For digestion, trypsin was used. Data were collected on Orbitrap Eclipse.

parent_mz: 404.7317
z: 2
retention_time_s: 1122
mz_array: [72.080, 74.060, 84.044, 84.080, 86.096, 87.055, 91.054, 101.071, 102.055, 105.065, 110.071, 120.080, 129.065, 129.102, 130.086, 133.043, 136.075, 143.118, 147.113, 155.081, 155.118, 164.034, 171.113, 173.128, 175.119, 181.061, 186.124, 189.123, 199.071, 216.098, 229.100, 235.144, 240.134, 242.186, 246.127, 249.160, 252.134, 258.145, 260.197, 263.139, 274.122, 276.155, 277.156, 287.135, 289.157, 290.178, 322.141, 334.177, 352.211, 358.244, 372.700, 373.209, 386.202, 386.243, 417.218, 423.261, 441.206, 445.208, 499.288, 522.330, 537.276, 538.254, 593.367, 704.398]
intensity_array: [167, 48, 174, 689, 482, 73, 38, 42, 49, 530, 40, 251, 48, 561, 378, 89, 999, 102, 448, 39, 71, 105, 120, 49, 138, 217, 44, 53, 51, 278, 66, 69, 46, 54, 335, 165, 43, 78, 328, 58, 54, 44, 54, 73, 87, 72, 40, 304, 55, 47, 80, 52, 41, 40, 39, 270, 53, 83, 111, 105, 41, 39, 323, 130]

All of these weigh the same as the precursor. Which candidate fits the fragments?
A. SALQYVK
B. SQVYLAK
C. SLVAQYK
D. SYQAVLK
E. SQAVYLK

Result: E, SQAVYLK.

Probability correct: 0.99
Labelled peaks:
- 72.080: immonium V
- 84.044: immonium Q-NH3
- 84.080: immonium K-NH3
- 86.096: immonium L/I
- 101.071: immonium Q
- 129.102: y1-H2O
- 130.086: y1-NH3
- 136.075: immonium Y
- 143.118: internal AV-CO
- 147.113: y1
- 171.113: internal AV
- 199.071: b2-NH3
- 216.098: b2
- 235.144: internal VY-CO
- 242.186: y2-H2O
- 249.160: internal YL-CO
- 260.197: y2
- 263.139: internal VY
- 277.156: internal YL
- 287.135: b3
- 334.177: internal AVY
- 386.202: b4
- 423.261: y3
- 522.330: y4
- 593.367: y5
- 704.398: y6-NH3